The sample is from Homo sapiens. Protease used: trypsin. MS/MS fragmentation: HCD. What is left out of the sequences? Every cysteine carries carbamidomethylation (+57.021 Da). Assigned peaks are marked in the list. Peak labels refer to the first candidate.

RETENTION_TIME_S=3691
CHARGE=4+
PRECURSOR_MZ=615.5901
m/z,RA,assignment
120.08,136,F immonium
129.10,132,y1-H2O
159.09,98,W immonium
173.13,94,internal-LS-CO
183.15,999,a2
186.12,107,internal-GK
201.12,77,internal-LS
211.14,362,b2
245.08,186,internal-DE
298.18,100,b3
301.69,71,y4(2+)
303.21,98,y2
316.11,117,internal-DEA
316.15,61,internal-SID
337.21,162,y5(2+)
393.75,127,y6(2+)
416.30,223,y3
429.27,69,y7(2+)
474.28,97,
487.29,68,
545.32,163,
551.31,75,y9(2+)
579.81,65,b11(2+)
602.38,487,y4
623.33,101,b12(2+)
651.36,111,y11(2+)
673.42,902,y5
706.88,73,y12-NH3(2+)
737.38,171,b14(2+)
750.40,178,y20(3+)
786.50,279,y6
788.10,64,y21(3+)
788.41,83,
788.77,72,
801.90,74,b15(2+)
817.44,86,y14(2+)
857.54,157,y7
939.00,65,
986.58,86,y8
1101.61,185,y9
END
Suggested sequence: PLSTGKLEGFQSIDEAIAWLRK (confident, 99%)
Error: +3.8 ppm
Share of listed intensity explained: 92%
Bonds covered: 14 of 21
Organism: Homo sapiens
Observed mass: 2458.331 Da